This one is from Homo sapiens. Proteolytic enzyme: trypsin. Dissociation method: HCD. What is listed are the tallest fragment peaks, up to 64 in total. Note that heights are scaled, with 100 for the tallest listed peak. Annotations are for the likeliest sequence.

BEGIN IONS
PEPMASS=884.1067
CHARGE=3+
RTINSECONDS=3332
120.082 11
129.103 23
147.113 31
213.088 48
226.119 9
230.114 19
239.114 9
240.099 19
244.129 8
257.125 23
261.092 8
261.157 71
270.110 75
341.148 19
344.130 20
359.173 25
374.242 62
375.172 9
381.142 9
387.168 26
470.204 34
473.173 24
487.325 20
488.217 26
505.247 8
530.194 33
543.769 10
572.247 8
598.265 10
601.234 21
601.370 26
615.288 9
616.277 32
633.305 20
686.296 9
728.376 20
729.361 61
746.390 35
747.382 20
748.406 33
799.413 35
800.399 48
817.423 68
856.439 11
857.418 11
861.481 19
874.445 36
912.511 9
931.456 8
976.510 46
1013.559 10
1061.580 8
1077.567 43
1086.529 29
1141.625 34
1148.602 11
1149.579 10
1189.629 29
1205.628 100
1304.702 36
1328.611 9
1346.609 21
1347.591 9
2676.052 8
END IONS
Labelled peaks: y1+ +K = 147.113, y2+ +N = 261.157, y3+ +L = 374.242, y4+ +I = 487.325, y5+ +N = 601.370, y6+ +M(+15.99) = 748.406, y8+ +DL = 976.510, y9+ +T = 1077.567, y10+ +A = 1148.602, y11+ +G = 1205.628, y12+ +V = 1304.702, b2+ +QQ = 257.125, b4+ +FT = 505.247, b5+ +Q = 633.305, b6+ +L = 746.390, b7+ +A = 817.423, b8+ +G = 874.445, b10+ +PD = 1086.529, b12+ +ME = 1346.609, y1-H2O+ = 129.103, y2-NH3+ = 244.129, y11-CH4SO+ = 1141.625, b2-H2O+ = 239.114, b2-NH3+ = 240.099, b3-NH3+ = 387.168, b4-NH3+ = 488.217, b5-H2O+ = 615.288, b5-NH3+ = 616.277, b6-H2O+ = 728.376, b6-NH3+ = 729.361, b7-H2O+ = 799.413, b7-NH3+ = 800.399, b8-H2O+ = 856.439, b8-NH3+ = 857.418, b12-H2O+ = 1328.611, int(PD) = 213.088, int(AGP) = 226.119, int(TQ) = 230.114, int(ME) = 261.092, int(GPD) = 270.110, int(AGPD) = 341.148, int(PDM) = 344.130, int(LM(+15.99)N) = 375.172, int(PDME) = 473.173, Imm-F = 120.082
Call: QQFTQLAGPDMEVGATDLM(+15.99)NILNK (0.99)
Elemental formula: C113H184N30O39S2 | Precursor error: +7.7 ppm | Source protein: Calpain small subunit 2 (CAPNS2, Q96L46) | Species: Homo sapiens | Neutral mass: 2649.298 Da | Order taken from the database: F3-T4, P9-D10, M11-E12, D17-L18